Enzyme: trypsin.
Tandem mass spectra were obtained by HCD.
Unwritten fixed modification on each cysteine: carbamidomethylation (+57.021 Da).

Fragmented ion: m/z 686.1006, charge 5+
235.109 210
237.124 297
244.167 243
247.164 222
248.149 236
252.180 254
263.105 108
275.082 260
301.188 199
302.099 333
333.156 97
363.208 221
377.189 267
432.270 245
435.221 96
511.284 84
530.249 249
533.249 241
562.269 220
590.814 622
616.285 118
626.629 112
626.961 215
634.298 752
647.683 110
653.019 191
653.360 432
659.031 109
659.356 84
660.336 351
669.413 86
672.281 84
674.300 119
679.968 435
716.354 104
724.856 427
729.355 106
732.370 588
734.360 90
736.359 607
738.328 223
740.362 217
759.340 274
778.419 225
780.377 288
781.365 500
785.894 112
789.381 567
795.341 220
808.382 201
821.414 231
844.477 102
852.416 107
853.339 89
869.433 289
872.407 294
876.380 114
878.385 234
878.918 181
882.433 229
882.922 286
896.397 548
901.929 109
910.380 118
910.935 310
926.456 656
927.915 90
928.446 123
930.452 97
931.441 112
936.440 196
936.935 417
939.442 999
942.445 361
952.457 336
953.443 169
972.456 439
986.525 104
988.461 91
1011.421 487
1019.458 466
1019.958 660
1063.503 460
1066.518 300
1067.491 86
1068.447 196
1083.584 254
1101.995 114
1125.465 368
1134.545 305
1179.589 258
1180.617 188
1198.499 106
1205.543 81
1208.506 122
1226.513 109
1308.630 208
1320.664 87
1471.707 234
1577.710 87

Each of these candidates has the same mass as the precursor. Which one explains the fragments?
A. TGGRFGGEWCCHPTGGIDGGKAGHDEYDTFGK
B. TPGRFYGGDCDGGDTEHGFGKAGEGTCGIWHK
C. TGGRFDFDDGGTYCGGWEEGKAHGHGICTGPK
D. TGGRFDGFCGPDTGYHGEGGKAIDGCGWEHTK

Option C.

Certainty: almost certain
Fragment assignments:
939.442,y(18)^2
634.298,b(6)
1019.958,y(19)^2 isotope
926.456,y(9)
732.370,y(7)
789.381,y(15)^2
896.397,b(8)
781.365,b(7)
1011.421,b(9)
1019.458,y(19)^2
1063.503,y(10)
679.968,y(19)^3
724.856,y(14)^2
1125.465,b(11)
660.336,y(13)^2
910.935,y(17)^2
1134.545,y(11)
869.433,y(8)
780.377,y(15)-H2O^2
275.082,internal CGG
244.167,y(2)
878.385,b(8)-H2O
882.433,y(16)^2
562.269,y(5)
626.961,y(18)^3 isotope
235.109,internal FD-CO
301.188,y(3)
1068.447,b(10)
1208.506,b(12)-H2O
616.285,b(6)-H2O
626.629,y(18)^3
1226.513,b(12)
901.929,y(17)-H2O^2
263.105,internal FD
852.416,y(8)-NH3
716.354,y(14)-NH3^2
930.452,y(18)-H2O^2
435.221,y(8)^2